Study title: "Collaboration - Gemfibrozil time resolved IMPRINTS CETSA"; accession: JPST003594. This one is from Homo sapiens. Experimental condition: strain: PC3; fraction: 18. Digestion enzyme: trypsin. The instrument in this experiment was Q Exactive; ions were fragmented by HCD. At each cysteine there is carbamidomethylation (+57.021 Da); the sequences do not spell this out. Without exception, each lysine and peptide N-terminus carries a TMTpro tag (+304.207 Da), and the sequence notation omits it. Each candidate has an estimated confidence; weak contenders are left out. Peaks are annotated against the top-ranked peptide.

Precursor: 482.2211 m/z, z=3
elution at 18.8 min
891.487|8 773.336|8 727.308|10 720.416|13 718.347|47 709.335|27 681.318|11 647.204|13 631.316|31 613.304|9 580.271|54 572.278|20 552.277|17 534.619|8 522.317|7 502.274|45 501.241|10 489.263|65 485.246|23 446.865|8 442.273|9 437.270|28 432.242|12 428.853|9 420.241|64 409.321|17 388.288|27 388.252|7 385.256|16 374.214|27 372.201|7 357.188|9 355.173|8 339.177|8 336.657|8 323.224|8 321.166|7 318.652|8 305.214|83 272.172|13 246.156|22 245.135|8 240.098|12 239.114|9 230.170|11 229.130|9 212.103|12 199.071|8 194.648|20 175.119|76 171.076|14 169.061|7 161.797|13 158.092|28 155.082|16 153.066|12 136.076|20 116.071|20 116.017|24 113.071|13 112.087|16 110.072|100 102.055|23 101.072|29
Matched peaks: {"imm. Q": 101.072, "imm. E": 102.055, "imm. R-17": 112.087, "y1-17": 158.092, "y1": 175.119, "y2-17": 229.130, "y2": 246.156, "intact tag": 305.214, "y3-17": 357.188, "y3": 374.214, "b1": 420.241, "y4-17": 485.246, "y4": 502.274, "a2": 552.277, "b2": 580.271, "y5-18": 613.304, "y5": 631.316, "y6": 718.347, "b3": 727.308}
Likeliest peptide: DCM[+15.9949]SEQQAR, near certain, 99%
Modifications: oxidation on M3
Mass error: +0.5 ppm
Explained intensity: 47%
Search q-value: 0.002
Protein: Cytochrome c oxidase assembly factor 4 homolog, mitochondrial (COA4, Q9NYJ1)
Neutral mass: 1443.641 Da